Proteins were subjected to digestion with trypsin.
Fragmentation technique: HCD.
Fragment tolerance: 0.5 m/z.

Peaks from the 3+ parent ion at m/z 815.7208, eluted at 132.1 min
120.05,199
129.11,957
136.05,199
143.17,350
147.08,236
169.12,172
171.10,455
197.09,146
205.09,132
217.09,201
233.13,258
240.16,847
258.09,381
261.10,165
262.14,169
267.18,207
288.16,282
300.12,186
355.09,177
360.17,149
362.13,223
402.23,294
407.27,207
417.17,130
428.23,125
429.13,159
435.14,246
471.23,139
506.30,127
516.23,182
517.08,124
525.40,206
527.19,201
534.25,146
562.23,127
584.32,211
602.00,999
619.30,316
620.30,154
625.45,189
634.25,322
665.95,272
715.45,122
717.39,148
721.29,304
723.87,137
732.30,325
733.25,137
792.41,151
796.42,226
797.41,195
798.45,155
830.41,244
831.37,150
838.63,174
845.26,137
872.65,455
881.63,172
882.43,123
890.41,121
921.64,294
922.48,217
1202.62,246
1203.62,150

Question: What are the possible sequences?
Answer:
* TDAFVPVYSDSTIQEASPNFEK	99%

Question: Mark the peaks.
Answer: y1 = 147.08, y5 = 634.25, y6 = 721.29, y7 = 792.41, y9²⁺ = 525.40, b2 = 217.09, b3 = 288.16, b4 = 435.14, b5 = 534.25, y1-H2O = 129.11, y2-H2O = 258.09, b4-H2O = 417.17, b5-H2O = 516.23, imm F = 120.05, imm Y = 136.05